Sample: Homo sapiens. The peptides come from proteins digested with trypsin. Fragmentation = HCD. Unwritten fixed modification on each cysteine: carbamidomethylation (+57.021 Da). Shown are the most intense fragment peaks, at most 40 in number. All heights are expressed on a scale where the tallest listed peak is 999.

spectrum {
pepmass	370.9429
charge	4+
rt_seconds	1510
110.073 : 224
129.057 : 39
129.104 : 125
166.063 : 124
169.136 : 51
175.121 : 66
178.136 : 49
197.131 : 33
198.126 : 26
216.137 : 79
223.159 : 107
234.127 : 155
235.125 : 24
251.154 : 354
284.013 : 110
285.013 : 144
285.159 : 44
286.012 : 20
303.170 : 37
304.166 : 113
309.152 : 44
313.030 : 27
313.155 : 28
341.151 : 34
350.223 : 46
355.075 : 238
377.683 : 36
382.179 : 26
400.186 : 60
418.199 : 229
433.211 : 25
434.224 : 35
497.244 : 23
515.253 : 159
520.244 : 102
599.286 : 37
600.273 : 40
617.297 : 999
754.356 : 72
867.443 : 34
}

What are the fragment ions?
175.121 -> y(1), 304.166 -> y(2), 433.211 -> y(3), 520.244 -> y(4), 617.297 -> y(5), 309.152 -> y(5)++, 754.356 -> y(6), 377.683 -> y(6)++, 867.443 -> y(7), 434.224 -> y(7)++, 216.137 -> b(2), 303.170 -> b(3), 418.199 -> b(4), 515.253 -> b(5), 599.286 -> y(5)-H2O, 600.273 -> y(5)-NH3, 198.126 -> b(2)-H2O, 285.159 -> b(3)-H2O, 400.186 -> b(4)-H2O, 497.244 -> b(5)-H2O, 169.136 -> internal-PV-CO, 197.131 -> internal-PV, 223.159 -> internal-LH-CO, 251.154 -> internal-LH, 350.223 -> internal-VLH, 110.073 -> Imm-H

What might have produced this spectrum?
SKSDPVLHPSEER
How sure: 98%
Alternative assignments: -

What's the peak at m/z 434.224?
m/z 434.224 corresponds to y(7)++, i.e. the last 7 residues (LHPSEER), charge 2+.